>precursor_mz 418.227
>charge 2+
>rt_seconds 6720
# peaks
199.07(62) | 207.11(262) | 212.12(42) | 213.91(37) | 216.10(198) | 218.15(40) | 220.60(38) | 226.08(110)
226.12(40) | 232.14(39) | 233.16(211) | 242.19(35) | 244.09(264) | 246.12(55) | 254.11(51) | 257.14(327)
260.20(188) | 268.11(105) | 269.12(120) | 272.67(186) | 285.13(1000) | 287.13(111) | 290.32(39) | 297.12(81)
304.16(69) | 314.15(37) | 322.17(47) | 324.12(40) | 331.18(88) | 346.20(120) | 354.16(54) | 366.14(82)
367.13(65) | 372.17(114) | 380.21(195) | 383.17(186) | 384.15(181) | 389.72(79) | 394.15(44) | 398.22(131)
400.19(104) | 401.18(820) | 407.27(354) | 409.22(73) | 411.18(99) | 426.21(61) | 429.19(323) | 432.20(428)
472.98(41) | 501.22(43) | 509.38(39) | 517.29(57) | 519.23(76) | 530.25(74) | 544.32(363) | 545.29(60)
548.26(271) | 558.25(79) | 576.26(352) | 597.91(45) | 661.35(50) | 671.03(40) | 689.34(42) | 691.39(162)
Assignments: y2-H2O 242.19 | y2 260.20 | y4^2 272.67 | y5^2 346.20 | internal-SFH-H2O 354.16 | internal-SFH 372.17 | y6^2 389.72 | internal-HFI 398.22 | y3 407.27 | prec-H2O^2 409.22 | b4-H2O 411.18 | b4 429.19 | internal-FHF 432.20 | internal-SFHF 519.23 | y4 544.32 | internal-FHFI 545.29 | a5 548.26 | b5-H2O 558.25 | b5 576.26 | b6 689.34 | y5 691.39
Potential peptides:
1) GSFHFIK, very strong, 99%
Cleavages seen: 6 of 6 | Source protein: Aminomethyltransferase (gcvT, Q8KBJ9) | Position in protein: 169-175 | Order taken from the database: none

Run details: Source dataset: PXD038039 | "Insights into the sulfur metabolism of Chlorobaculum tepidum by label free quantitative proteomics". The sample material stems from Chlorobaculum tepidum TLS. Protease: trypsin. Fragmentation: HCD.